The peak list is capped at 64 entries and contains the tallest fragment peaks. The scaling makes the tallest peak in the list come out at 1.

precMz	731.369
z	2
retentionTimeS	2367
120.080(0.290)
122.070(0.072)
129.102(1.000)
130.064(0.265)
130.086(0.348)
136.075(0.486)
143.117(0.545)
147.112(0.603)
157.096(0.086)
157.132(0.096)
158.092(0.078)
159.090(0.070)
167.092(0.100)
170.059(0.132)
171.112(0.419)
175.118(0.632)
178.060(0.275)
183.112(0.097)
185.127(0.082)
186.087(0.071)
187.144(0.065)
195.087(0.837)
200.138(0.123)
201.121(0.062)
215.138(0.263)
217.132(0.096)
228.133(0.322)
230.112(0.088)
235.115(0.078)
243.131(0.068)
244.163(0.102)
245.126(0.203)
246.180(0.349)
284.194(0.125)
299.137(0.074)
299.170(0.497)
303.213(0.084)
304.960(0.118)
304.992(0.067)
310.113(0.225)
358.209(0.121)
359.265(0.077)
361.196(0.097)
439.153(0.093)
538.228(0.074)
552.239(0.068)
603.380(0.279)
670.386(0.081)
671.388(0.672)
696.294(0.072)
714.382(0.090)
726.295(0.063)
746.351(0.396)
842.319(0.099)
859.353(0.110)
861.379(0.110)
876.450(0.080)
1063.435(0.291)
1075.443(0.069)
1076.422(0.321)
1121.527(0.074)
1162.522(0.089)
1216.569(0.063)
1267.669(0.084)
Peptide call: GHDEKEYPFLVK (0.99)
PTMs: none | Share of listed intensity explained: 40% | Bond coverage: 8 of 11 | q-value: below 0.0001 | Organism: Mus musculus | Order not fixed by the main ion series: G1-H2, K5-E6, P8-F9
Peak assignments:
120.080,immonium F
129.102,y1-H2O
130.086,y1-NH3
136.075,immonium Y
147.112,y1
167.092,a2
195.087,b2
246.180,y2
310.113,b3
358.209,int PFL
359.265,y3
439.153,b4
552.239,b9(2+)
603.380,y5
696.294,b6
842.319,b7-NH3
859.353,b7
1216.569,b10
1267.669,y10

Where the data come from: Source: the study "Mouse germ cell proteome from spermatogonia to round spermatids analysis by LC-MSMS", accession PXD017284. Derived from Mus musculus. Protease used: trypsin. Spectra from Q Exactive HF, fragmentation method HCD.